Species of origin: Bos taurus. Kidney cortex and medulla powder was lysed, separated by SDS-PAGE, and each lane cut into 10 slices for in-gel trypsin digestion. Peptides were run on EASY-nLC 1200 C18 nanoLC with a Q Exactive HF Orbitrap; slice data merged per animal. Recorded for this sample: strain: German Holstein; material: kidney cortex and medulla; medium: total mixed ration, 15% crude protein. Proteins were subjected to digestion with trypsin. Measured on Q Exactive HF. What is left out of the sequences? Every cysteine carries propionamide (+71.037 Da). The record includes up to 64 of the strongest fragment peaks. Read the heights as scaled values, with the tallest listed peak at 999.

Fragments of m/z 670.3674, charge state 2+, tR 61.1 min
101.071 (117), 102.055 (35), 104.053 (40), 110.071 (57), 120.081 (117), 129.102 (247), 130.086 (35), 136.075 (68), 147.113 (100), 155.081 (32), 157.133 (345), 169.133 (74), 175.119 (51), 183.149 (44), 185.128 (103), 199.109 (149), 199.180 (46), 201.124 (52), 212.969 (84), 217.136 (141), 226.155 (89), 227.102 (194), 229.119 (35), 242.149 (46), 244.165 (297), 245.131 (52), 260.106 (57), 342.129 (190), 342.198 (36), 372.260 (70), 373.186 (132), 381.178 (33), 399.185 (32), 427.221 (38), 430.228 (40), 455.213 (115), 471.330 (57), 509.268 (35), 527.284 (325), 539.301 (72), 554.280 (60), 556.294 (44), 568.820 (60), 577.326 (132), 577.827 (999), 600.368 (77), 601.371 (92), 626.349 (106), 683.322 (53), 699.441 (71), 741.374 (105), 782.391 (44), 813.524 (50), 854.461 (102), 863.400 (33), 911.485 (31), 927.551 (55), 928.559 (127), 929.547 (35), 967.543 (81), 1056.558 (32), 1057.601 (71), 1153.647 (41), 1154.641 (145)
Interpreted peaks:
101.071 → immonium Q
102.055 → immonium E
104.053 → immonium M
129.102 → y_1-H2O
130.086 → y_1-NH3
147.113 → y_1
217.136 → a_2
245.131 → b_2
373.186 → b_3
381.178 → int PPGE
430.228 → y_4
509.268 → y_5-H2O
527.284 → y_5
539.301 → y_10-H2O++
626.349 → y_6
741.374 → y_7
854.461 → y_8
967.543 → y_9
Hits:
1. IMQLLDVPPGEK [99%]
Cleavages seen: 8 of 11; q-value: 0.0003; From protein: Phenylalanine--tRNA ligase beta subunit (FARSB, A0AAA9SPL5); Protein's organism: Bos taurus; Stretches of unproven order: I1-M2, P9-E11